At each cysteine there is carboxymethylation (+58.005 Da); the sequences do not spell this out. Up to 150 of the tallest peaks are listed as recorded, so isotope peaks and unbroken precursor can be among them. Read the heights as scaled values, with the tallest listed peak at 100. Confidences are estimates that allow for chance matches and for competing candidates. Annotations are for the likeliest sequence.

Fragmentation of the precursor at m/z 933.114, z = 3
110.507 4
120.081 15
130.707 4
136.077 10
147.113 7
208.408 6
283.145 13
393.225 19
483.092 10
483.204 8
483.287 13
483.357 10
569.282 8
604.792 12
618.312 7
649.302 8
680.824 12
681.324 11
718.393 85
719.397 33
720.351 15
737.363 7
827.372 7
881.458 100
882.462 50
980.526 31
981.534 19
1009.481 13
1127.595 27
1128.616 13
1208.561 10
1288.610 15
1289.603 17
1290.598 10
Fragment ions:
393.23  y3
718.39  y6
881.46  y7
980.53  y8
1127.60  y9
1288.61  y10
737.36  b7
1009.48  b11
1208.56  b14
649.30  b6-NH3
283.15  a2
120.08  immonium F
136.08  immonium Y
719.40  y6+i
882.46  y7+i
981.53  y8+i
1289.60  y10+i
1290.60  y10+2i
Match: YFAGNLASGGAAGATSLCFVYPLDFAR [0.90]
Modifications: only the fixed ones | Theoretical neutral mass: 2796.3218 Da | Share of listed intensity explained: 77% | Cleavages seen: 9 of 26 | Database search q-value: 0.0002

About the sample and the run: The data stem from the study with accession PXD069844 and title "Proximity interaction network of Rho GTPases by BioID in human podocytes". This one is from Homo sapiens. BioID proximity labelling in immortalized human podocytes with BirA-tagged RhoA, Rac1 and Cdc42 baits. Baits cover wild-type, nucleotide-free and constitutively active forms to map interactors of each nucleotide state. Doxycycline-induced BirA-Rho GTPase, 50 uM biotin 16 h, RIPA lysis, streptavidin pulldown, gel stacking band, trypsin digestion, nanoLC 3 h gradient, Orbitrap Fusion HCD, Mascot search. The sample: material: immortalized podocytes, streptavidin pulldown; treatment: BioID bait Rac1; genotype: wild type. The sample was digested using trypsin. The data come from Orbitrap Fusion.